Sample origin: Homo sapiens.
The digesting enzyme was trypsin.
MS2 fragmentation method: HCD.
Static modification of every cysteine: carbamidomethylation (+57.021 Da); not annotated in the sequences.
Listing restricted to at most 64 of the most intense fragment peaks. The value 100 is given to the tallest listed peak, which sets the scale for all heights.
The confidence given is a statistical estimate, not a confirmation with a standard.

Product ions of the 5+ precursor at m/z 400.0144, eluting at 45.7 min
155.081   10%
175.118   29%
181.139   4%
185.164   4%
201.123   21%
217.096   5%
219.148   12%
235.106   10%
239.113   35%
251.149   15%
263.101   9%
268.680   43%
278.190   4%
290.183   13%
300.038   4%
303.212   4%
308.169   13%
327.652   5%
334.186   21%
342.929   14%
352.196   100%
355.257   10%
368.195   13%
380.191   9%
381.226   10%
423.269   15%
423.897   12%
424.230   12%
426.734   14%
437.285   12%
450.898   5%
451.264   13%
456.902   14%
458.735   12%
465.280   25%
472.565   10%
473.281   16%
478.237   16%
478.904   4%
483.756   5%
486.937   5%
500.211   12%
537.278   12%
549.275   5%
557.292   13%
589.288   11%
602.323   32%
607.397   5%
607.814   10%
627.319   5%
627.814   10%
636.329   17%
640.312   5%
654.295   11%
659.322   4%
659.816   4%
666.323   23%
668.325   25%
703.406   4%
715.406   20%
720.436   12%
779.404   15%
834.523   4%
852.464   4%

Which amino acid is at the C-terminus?
Arginine [R].

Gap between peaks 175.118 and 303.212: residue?
For a gap of 128.094, the match is lysine (K), with residue mass 128.095.

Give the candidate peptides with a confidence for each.
ITHLVPGTFNHLESM(+15.99)KR
Certainty: 99%

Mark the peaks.
352.196 -> b(3) | 602.323 -> y(5)-CH4SO | 175.118 -> y(1) | 668.325 -> y(11)++ | 465.280 -> b(4) | 666.323 -> y(5) | 334.186 -> b(3)-H2O | 715.406 -> y(6)-CH4SO | 636.329 -> y(11)-CH4SO++ | 478.237 -> y(12)+++ | 473.281 -> y(4)-CH4SO | 779.404 -> y(6) | 426.734 -> y(7)-CH4SO++ | 557.292 -> y(9)-CH4SO++ | 451.264 -> int THLV | 437.285 -> a(4) | 537.278 -> y(4) | 458.735 -> y(7)++ | 589.288 -> y(9)++ | 654.295 -> int PGTFNH | 380.191 -> int HLE | 659.816 -> y(11)-NH3++ | 303.212 -> y(2) | 659.322 -> y(11)-H2O++ | 852.464 -> y(7)-CH4SO